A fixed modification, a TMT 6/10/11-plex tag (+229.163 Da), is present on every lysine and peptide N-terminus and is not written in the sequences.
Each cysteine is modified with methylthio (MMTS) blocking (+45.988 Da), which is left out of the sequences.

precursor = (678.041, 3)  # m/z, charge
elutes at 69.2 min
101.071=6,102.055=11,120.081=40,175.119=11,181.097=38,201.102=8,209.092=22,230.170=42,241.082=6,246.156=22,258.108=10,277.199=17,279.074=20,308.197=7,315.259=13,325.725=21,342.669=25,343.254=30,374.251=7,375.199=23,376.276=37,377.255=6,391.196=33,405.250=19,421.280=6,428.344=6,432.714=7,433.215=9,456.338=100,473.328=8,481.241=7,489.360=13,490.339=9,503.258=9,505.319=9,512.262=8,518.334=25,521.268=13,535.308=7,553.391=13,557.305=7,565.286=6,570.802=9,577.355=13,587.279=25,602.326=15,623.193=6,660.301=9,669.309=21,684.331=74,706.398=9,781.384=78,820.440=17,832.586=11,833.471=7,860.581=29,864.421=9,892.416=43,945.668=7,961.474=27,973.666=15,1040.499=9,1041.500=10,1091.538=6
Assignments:
175.119,y1 +R
246.156,y2 +A
375.199,y3 +E
587.279,y5 +PD
684.331,y6 +P
342.669,y6++
781.384,y7 +P
391.196,y7++
343.254,b1 +I
456.338,b2 +L
553.391,b3 +P
860.581,b6 +PPL
973.666,b7 +I
864.421,y8-H3PO4
432.714,y8-H3PO4++
961.474,y9-H3PO4
481.241,y9-H3PO4++
315.259,a1
428.344,a2
832.586,a6
945.668,a7
279.074,int. PT(+79.97)
308.197,int. LPP
405.250,int. LPPP
421.280,int. PPLI
518.334,int. PPPLI
102.055,E immonium
230.170,intact tag
Rank 1: ILPPPLIPT(+79.97)PPPDEAR, probability 99%
Modified residues: phosphorylation on T9 | Calculated mass: 2031.1009 Da | Explained intensity: 59% | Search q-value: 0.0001 | Source protein: Sorting nexin-15 (Snx15, Q91WE1) | Residues: 140-155 | Order taken from the database: P4-L6, P8-T9, P12-D13

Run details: Sample organism: Mus musculus. Conditions of this sample: strain: C57BL/6J; material: quadriceps muscle; extract: TiO2 phosphopeptide enrichment (acetyl-lysine flow-through); sex: male; mixed groups: young, aged, aged + Corylin, pooled reference. The peptides come from proteins digested with trypsin. The instrument in this experiment was Orbitrap Fusion Lumos.